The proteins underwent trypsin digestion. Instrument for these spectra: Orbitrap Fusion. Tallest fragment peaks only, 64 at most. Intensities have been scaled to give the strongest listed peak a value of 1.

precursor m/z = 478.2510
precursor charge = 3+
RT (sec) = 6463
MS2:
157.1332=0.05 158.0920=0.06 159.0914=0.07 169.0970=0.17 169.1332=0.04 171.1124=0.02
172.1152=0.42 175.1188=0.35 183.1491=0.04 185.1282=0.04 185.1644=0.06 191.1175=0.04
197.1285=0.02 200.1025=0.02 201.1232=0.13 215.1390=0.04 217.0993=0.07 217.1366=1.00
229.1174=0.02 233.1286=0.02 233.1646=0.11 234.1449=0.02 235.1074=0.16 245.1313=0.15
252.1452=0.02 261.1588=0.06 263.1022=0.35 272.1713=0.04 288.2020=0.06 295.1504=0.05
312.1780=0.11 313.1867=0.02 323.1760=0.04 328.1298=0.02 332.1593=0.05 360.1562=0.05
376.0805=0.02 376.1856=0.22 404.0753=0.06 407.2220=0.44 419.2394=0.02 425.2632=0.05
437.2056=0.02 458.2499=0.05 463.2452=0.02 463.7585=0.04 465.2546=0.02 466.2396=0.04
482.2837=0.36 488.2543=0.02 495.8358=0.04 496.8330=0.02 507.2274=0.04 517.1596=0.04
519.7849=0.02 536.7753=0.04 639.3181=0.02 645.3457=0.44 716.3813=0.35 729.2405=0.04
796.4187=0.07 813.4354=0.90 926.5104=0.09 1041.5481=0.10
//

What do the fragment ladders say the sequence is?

A neutral mass of 1431.731 Da follows from the precursor at m/z 478.2510 with charge 3+.

y ions in order from the C-terminus, measured from water plus a proton (19.018):
y1 175.1188: +156.1010 = R
y2 312.1780: +137.0592 = H
y3 425.2632: +113.0852 = L/I
y4 482.2837: +57.0205 = G
y5 645.3457: +163.0620 = Y
y6 716.3813: +71.0356 = A
y7 813.4354: +97.0541 = P
y8 926.5104: +113.0750 = L/I
y9 1041.5481: +115.0377 = D
Delta mass, final y ion to intact peptide (MH+): 391.19 = a gap that this step does not resolve

b ladder as read from the N-terminus, with a proton (1.007) as the base:
b2 245.1313: +244.1240 = perhaps F + P, or L/I + M (order unknown)
b4 507.2274: +262.0961 = perhaps D + F, or M + M (order unknown)

Joining the ladders at b 245.1313 and y 1041.5481: 147.07 = F

Sequence with mass gaps: <244.1240>FDLPAYGLHR. Leu and Ile weigh the same, so both are written L.

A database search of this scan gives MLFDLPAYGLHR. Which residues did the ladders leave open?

- ML: calculated 244.125, observed 244.1240
The whole peptide comes to 1431.733 Da, against 1431.731 measured.

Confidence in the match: 0.99
Peak identities: 175.1188: y1, 312.1780: y2, 425.2632: y3, 482.2837: y4, 645.3457: y5, 323.1760: y5^2+, 716.3813: y6, 813.4354: y7, 407.2220: y7^2+, 926.5104: y8, 463.7585: y8^2+, 1041.5481: y9, 245.1313: b2, 507.2274: b4, 158.0920: y1-17, 295.1504: y2-17, 465.2546: y4-17, 233.1286: y4-17^2+, 796.4187: y7-17, 217.1366: a2, 169.0970: PA internal, 171.1124: GL internal, 201.1232: DL-28 internal, 229.1174: DL internal, 233.1646: LF-28 internal, 235.1074: AY internal, 261.1588: LF internal, 263.1022: FD internal, 332.1593: PAY internal, 376.1856: LFD internal